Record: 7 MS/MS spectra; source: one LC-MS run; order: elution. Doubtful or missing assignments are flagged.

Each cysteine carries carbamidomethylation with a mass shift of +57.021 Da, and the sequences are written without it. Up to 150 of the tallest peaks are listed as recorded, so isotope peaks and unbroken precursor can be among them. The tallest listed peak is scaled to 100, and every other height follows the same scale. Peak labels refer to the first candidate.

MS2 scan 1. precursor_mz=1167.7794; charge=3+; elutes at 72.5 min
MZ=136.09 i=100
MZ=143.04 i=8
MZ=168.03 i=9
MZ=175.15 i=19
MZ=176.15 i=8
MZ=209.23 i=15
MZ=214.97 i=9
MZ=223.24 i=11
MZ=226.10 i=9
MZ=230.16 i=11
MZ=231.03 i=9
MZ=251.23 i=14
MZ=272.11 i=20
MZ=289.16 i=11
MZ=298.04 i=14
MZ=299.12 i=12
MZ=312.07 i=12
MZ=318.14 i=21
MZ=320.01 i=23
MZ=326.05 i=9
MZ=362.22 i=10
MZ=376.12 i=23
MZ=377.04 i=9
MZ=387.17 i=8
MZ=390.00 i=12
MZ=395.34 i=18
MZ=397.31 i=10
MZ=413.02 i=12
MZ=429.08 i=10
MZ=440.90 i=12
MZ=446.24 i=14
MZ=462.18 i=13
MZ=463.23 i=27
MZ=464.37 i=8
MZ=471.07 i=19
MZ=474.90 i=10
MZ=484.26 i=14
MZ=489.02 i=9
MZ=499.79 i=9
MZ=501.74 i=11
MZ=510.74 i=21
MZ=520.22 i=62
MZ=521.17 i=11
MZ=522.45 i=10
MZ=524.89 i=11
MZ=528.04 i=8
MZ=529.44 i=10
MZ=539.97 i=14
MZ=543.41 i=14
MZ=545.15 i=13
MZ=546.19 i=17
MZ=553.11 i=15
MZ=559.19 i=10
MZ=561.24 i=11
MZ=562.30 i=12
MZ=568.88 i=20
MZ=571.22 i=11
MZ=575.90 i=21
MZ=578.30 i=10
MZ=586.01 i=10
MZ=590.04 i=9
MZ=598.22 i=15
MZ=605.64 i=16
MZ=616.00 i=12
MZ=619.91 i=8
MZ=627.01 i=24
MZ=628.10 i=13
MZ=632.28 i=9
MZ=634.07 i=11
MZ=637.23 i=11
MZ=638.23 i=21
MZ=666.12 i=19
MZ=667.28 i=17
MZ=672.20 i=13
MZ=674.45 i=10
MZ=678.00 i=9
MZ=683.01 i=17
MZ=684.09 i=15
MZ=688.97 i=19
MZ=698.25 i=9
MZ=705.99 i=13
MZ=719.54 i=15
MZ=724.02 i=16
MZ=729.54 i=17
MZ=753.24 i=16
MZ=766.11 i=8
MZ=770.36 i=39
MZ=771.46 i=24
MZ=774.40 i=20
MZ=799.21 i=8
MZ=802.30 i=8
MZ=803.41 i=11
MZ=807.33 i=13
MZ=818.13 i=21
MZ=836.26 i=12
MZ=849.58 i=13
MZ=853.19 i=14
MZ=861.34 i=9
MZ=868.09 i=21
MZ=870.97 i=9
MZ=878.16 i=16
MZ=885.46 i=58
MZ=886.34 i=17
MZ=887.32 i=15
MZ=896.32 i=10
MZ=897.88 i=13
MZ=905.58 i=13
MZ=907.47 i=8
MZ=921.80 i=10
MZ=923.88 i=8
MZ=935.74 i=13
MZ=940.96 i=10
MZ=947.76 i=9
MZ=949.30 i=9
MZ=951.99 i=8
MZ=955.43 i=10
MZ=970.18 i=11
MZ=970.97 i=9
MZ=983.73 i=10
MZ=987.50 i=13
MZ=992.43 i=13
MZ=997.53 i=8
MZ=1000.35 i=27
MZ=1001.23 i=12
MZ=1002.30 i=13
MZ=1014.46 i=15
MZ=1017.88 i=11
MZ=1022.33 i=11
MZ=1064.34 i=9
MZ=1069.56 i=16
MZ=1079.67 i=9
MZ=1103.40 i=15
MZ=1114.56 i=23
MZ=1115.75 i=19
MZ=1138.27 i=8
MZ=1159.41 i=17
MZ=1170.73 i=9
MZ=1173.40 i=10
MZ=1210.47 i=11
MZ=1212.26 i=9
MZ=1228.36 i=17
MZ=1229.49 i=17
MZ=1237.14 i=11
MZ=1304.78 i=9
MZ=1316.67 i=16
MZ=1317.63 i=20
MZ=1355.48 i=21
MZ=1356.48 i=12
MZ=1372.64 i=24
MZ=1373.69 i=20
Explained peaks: -
Call: unassigned

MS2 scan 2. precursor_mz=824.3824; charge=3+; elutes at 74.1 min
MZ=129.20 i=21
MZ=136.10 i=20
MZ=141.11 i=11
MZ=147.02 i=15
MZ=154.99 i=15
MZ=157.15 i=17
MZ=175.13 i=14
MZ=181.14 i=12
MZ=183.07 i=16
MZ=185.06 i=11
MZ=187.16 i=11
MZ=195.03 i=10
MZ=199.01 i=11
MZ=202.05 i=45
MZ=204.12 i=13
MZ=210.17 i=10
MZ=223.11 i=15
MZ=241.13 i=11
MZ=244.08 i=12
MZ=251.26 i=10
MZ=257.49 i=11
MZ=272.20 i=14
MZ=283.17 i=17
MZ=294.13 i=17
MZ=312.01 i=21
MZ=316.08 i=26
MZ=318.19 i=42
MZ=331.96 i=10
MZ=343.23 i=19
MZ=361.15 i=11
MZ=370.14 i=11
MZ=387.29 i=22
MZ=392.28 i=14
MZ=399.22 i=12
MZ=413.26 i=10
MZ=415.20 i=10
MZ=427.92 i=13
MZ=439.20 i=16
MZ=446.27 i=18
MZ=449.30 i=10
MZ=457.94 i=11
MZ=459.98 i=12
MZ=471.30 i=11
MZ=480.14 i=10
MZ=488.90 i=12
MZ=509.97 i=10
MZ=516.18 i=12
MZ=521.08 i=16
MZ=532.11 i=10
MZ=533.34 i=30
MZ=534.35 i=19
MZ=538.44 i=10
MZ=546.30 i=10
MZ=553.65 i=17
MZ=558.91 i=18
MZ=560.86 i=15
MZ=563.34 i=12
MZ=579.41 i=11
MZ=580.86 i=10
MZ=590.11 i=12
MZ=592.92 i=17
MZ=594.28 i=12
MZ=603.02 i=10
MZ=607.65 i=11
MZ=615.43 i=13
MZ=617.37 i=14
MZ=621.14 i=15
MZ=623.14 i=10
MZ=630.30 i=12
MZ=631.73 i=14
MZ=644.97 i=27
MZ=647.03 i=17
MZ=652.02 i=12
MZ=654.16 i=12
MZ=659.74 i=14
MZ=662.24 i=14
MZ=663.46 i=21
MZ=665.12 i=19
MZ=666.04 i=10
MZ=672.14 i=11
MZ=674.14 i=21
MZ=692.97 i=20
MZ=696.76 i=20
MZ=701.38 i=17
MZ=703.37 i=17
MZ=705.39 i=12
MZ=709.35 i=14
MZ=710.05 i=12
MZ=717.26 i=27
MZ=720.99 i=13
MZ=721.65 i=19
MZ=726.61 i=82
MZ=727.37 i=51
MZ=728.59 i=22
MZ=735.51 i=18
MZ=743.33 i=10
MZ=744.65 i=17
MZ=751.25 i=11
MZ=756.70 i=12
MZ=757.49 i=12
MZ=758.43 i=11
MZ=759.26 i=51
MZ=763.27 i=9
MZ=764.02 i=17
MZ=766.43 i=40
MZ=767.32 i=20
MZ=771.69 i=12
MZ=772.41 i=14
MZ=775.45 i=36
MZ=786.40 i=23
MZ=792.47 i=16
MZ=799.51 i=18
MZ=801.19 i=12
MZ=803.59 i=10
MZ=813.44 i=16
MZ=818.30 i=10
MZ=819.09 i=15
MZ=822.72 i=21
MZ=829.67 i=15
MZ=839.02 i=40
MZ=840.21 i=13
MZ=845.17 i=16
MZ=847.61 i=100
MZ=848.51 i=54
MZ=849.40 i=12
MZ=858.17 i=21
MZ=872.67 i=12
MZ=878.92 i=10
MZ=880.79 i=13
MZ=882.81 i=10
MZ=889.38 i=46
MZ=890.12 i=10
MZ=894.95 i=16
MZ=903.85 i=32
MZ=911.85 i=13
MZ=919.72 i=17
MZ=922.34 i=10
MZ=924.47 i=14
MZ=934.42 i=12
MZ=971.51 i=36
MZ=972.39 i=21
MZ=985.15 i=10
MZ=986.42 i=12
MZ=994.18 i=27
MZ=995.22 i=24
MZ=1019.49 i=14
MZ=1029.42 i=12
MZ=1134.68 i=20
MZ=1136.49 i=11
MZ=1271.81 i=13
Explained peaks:
175.13 y1 +R
533.34 y5
971.51 y9
847.61 y15++
202.05 b2 +SN
316.08 b3 +N
766.43 b21+++
244.08 y2-H2O
516.18 y5-NH3
889.38 y16-H3PO4++
185.06 b2-NH3
136.10 Y immonium
Call: SNNAPIT[+79.9663]PPNNHYLTSHPSSSR
Assignment confidence: 0.98
Matched intensity: 15%

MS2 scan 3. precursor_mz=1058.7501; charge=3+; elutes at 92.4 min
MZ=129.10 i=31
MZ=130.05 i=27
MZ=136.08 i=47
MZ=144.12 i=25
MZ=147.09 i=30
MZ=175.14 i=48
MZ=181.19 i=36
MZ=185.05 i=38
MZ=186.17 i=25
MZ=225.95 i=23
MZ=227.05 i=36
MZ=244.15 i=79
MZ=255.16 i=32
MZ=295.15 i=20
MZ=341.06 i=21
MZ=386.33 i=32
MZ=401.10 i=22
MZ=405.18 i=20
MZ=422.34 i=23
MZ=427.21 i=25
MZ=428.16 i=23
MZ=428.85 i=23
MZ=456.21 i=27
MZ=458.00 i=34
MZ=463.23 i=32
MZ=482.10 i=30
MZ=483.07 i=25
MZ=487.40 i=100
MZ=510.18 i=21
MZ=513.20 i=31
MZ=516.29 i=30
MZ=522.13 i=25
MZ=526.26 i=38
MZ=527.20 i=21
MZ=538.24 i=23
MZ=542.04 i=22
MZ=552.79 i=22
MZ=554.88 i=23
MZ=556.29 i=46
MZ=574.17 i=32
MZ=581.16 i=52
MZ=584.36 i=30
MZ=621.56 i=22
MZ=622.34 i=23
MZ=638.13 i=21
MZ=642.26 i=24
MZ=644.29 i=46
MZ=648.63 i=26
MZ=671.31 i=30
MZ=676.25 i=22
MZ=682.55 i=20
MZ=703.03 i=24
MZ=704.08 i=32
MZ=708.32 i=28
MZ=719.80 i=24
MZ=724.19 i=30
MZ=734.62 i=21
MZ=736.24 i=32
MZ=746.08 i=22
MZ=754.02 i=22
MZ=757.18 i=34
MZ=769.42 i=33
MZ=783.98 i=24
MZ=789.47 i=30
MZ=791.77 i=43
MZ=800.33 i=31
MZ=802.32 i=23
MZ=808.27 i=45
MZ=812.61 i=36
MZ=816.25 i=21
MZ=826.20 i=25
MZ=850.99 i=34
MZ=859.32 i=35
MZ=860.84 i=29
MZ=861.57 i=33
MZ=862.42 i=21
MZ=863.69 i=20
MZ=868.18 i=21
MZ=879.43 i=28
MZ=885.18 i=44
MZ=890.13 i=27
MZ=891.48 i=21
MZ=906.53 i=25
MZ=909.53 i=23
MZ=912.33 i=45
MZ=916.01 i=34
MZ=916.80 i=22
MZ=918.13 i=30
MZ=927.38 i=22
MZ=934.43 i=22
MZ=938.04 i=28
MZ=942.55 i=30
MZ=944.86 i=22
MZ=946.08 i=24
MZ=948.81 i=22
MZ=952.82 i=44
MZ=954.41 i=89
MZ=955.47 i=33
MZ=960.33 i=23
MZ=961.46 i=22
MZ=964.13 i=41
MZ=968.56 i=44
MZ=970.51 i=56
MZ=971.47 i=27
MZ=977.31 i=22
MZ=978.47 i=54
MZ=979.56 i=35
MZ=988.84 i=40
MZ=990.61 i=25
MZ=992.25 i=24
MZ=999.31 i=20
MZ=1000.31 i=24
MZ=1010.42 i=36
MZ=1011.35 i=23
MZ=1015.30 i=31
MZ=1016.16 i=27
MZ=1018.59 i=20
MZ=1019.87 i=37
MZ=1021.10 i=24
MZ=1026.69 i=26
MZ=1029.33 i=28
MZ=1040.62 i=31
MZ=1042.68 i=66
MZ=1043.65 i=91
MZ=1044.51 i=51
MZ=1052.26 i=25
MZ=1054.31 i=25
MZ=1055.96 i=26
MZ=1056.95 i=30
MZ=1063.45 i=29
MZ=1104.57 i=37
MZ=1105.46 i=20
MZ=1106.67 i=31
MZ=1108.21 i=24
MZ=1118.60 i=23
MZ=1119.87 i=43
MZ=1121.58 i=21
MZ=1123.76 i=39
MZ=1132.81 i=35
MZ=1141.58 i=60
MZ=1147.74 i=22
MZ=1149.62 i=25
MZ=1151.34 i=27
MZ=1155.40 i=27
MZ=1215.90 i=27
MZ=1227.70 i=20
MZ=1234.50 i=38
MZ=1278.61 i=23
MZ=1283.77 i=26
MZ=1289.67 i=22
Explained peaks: -
Call: none found

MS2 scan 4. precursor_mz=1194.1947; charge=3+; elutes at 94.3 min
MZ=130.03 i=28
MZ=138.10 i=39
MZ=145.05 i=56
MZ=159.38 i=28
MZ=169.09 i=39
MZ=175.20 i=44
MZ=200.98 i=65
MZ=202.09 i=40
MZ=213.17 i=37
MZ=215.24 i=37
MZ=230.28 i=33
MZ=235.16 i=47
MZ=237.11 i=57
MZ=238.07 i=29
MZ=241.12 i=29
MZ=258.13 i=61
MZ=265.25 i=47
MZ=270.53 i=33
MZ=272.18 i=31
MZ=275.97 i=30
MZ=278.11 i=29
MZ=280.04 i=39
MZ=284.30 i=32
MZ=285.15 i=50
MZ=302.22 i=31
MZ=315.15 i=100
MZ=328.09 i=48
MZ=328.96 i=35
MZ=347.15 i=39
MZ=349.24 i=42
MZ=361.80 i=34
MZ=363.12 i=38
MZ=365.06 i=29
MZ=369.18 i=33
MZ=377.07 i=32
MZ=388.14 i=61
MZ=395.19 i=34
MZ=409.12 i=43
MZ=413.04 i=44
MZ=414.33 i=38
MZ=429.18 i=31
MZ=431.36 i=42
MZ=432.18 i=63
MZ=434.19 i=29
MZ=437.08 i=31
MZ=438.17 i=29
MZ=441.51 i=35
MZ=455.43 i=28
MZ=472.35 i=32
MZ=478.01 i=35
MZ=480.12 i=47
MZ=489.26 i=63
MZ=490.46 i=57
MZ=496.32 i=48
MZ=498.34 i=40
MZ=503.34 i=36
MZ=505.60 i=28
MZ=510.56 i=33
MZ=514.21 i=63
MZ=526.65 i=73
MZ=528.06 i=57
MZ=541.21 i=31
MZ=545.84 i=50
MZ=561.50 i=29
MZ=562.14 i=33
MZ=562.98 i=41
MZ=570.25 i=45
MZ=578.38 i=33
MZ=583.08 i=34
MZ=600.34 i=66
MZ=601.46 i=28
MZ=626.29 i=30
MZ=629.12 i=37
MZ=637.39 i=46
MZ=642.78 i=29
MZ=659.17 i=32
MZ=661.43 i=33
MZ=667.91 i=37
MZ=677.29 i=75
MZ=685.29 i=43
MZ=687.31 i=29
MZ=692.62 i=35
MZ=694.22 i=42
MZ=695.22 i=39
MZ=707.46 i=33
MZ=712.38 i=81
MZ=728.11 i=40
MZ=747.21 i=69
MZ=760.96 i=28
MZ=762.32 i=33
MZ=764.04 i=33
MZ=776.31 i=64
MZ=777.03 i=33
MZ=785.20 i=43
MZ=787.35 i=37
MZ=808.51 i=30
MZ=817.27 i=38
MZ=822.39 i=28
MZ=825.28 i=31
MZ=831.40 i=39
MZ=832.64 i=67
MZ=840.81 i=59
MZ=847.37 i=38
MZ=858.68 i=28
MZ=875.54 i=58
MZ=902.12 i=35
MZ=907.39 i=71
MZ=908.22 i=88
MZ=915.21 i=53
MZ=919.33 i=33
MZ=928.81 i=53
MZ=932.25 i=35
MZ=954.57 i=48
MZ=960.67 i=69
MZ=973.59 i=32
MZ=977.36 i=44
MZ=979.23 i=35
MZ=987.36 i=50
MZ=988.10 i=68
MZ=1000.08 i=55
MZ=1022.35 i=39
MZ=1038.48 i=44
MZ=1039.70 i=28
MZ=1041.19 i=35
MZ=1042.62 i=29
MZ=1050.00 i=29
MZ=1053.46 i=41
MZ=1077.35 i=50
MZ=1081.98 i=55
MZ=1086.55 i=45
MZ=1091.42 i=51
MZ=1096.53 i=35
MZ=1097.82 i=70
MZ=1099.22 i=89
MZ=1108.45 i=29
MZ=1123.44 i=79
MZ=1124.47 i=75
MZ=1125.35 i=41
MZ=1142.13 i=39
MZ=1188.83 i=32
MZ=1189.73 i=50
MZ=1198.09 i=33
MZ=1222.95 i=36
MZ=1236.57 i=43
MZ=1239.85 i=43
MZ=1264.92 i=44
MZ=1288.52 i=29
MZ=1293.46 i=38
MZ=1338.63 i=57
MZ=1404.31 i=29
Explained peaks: -
Call: no peptide assigned

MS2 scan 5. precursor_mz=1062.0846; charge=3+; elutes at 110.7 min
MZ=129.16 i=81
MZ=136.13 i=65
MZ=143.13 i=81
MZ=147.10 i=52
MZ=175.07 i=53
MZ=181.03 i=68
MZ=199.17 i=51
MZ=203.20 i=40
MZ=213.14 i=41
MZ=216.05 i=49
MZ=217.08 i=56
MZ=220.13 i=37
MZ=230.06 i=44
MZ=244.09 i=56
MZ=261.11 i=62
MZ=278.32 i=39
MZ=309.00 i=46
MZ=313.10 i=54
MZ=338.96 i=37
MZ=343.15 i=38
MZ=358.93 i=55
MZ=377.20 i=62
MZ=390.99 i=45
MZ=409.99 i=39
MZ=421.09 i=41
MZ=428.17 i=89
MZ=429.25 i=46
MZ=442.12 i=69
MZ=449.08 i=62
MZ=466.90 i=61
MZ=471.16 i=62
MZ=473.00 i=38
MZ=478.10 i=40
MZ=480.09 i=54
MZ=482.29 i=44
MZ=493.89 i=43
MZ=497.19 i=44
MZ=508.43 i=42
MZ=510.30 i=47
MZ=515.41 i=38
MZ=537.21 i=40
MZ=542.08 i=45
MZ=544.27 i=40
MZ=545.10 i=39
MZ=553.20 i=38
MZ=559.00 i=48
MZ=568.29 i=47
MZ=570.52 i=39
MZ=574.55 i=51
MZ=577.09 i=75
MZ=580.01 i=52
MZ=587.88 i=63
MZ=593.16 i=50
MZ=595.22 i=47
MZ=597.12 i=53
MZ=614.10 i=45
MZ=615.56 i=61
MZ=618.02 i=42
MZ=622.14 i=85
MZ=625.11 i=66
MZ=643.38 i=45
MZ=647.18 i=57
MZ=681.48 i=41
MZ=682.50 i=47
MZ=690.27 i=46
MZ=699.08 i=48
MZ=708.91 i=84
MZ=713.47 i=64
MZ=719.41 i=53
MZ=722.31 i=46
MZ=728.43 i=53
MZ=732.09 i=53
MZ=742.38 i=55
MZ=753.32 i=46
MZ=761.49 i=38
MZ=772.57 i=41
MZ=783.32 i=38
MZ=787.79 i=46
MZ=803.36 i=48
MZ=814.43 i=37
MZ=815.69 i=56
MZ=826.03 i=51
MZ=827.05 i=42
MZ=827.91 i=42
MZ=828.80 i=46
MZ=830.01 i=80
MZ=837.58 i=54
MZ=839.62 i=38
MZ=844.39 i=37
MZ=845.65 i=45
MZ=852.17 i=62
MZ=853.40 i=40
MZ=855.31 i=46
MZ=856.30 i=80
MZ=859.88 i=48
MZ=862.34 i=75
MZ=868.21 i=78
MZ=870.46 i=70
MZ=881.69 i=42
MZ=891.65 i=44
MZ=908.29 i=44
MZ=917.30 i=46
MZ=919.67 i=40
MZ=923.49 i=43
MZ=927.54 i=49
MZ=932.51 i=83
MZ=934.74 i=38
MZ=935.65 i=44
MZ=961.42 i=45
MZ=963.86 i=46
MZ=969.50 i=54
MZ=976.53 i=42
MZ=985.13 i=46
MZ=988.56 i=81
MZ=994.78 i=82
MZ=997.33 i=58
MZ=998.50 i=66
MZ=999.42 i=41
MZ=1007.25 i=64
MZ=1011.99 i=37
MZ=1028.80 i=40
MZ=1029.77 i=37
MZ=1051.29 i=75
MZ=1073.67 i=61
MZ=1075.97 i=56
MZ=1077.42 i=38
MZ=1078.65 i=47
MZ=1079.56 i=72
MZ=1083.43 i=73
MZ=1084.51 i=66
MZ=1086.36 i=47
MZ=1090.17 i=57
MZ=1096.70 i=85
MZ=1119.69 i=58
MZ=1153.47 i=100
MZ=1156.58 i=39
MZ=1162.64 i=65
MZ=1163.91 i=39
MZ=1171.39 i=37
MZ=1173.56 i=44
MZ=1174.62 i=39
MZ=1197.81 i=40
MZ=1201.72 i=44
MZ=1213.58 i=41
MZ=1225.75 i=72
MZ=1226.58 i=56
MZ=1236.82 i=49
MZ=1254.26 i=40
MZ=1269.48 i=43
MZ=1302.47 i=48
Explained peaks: -
Call: unassigned

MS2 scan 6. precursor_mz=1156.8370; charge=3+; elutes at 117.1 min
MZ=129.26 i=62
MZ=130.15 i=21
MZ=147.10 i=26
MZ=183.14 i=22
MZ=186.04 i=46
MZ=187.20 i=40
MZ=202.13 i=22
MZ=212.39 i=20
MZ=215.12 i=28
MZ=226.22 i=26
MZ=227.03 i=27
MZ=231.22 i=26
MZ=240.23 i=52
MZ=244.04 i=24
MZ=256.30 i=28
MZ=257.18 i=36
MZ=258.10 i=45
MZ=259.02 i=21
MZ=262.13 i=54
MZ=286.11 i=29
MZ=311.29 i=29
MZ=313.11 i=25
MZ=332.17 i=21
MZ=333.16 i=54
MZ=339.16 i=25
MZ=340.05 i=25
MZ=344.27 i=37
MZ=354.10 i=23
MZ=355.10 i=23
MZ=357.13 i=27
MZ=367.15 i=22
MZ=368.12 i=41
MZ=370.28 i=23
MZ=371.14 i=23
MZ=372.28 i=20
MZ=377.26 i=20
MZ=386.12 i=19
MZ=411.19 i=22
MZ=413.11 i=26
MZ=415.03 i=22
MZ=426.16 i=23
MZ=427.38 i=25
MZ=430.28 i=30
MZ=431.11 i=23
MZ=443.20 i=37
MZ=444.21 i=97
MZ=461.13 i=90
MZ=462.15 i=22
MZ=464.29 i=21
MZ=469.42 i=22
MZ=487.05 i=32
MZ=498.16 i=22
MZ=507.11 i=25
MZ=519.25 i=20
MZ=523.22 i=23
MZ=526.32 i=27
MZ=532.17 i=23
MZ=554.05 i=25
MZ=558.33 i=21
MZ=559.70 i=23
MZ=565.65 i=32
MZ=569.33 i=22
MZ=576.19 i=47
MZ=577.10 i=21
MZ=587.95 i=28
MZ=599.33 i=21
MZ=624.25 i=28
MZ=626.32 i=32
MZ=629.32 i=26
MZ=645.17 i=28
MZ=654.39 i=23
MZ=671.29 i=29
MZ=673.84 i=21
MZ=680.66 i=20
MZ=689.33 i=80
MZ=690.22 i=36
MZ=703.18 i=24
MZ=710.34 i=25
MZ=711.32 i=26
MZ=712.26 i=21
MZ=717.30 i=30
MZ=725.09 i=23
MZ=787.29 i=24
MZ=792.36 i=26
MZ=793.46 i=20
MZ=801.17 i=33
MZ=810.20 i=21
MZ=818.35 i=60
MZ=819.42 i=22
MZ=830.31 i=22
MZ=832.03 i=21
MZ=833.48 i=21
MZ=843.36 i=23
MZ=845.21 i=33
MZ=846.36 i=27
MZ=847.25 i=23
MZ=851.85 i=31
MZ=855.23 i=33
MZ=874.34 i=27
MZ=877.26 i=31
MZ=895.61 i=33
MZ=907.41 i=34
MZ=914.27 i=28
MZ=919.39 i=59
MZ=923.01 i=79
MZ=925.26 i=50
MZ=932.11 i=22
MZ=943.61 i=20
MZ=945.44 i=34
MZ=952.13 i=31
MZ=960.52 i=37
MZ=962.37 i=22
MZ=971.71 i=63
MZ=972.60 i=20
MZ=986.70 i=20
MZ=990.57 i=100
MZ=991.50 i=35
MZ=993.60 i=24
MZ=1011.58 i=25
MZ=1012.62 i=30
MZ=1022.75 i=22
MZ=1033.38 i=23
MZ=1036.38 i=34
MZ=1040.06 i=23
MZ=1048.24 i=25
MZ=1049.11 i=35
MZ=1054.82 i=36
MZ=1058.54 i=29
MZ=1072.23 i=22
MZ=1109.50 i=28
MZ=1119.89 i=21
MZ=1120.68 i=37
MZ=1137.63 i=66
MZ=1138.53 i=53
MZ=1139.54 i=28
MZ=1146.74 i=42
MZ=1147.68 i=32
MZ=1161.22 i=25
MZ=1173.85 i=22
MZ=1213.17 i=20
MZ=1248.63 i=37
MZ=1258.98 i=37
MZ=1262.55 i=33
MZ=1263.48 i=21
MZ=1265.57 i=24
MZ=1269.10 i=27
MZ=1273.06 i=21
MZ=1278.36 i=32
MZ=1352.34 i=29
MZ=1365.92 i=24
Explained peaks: -
Call: unassigned

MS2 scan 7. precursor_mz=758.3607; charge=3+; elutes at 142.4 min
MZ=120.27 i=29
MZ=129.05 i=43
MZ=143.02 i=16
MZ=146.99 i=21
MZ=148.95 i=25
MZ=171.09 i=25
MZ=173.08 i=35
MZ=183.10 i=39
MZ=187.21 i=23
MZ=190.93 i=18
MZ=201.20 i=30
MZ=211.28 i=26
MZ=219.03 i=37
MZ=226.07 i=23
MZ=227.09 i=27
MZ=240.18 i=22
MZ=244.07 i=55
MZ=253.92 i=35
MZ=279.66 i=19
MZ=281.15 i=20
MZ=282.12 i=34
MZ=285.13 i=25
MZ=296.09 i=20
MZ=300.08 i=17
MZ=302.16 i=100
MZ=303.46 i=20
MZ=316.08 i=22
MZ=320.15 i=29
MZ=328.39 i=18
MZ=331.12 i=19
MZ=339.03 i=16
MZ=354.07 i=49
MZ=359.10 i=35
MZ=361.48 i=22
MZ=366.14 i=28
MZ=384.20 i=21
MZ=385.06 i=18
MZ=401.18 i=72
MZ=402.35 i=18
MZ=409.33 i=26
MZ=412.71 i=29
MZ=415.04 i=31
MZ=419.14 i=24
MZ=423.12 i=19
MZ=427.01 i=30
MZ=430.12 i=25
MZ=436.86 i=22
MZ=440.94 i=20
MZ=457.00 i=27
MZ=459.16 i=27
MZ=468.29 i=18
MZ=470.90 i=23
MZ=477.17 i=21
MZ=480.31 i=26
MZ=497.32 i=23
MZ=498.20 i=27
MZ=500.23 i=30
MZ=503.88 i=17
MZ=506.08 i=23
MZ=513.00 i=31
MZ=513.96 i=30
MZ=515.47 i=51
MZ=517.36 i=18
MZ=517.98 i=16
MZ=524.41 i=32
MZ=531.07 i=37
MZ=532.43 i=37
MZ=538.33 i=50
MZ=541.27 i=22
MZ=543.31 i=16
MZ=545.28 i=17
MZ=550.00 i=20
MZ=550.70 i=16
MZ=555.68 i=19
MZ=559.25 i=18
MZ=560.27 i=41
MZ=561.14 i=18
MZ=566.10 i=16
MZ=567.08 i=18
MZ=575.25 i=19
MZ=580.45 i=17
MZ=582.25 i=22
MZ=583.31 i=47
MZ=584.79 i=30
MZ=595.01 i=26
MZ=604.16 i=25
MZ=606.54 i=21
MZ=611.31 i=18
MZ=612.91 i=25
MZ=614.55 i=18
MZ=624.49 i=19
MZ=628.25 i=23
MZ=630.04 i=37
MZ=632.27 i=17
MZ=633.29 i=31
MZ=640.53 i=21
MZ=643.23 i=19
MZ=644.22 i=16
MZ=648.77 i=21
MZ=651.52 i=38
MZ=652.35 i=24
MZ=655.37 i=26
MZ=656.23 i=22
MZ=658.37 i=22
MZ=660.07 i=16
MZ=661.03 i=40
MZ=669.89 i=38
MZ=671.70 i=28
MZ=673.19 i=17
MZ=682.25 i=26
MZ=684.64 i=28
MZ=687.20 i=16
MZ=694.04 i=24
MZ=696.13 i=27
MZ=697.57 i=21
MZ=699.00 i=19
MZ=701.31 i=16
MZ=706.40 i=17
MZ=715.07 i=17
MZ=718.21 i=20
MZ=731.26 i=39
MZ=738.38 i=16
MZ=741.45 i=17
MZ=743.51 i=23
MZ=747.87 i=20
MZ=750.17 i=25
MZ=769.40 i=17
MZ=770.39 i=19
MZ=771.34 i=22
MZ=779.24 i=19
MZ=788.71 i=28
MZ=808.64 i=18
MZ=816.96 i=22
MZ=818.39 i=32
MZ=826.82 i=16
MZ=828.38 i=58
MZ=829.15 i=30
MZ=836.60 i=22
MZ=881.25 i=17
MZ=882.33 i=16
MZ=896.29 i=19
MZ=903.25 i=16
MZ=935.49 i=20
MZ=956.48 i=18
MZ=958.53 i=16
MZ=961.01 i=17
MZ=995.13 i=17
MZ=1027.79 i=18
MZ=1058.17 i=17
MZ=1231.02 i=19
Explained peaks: -
Call: no reliable match

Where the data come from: Species of origin: Saccharomyces cerevisiae. The study examines how the TORC1 regulators Ait1, Gcn2 and SEAC/GATOR tune TORC1 signalling in budding yeast as cells shift from glutamine to proline medium and then to complete nitrogen starvation. Phosphoproteomics, with total protein measured from the enrichment flow-through, is compared across mutant strains and nitrogen conditions. The peptides come from proteins digested with trypsin. Source instrument: Orbitrap Fusion Lumos. Fragment tolerance: 0.5 m/z.